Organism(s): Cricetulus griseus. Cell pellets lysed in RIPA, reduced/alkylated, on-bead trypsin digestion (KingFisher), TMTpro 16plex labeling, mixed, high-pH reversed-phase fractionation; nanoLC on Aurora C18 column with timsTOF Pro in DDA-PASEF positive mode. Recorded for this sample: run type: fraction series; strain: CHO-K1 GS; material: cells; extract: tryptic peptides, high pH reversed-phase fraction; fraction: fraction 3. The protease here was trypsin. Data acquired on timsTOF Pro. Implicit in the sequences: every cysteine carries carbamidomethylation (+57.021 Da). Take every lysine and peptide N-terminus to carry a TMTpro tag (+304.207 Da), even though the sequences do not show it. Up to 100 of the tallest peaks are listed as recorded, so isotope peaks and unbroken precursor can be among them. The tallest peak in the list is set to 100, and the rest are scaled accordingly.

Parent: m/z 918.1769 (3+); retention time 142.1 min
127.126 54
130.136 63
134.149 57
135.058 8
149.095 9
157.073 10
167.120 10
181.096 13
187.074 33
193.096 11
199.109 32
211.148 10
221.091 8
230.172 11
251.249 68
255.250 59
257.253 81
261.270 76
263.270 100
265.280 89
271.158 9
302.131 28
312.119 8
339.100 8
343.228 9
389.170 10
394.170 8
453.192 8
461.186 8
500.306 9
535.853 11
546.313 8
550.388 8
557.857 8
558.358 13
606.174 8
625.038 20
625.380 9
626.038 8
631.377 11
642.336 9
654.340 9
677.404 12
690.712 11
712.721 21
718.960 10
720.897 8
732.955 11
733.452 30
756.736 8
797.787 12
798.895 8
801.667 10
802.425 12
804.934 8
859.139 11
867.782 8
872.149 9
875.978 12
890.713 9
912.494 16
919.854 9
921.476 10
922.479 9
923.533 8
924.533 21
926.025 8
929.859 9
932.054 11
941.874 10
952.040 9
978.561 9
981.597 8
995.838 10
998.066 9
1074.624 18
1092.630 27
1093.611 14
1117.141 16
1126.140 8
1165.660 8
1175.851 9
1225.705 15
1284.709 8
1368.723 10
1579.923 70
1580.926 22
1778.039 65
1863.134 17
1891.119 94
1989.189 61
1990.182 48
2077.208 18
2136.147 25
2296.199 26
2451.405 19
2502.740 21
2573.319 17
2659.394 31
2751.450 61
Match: KYTLPPGVDPTLVSSSLSPEG, 70%
Matched peaks: 302.131: y(3) | 389.170: y(4) | 557.857: b(4)^2 | 732.955: b(8)^2 | 1579.923: b(9) | 1778.039: b(11) | 1891.119: b(12) | 2077.208: b(14) | 1126.140: b(16)^2 | 2451.405: b(18) | 187.074: y(2)-H2O | 1117.141: b(16)-H2O^2 | 912.494: p-NH3^3 | 127.126: reporter | 130.136: reporter | 134.149: reporter | 1580.926: b(9) M+1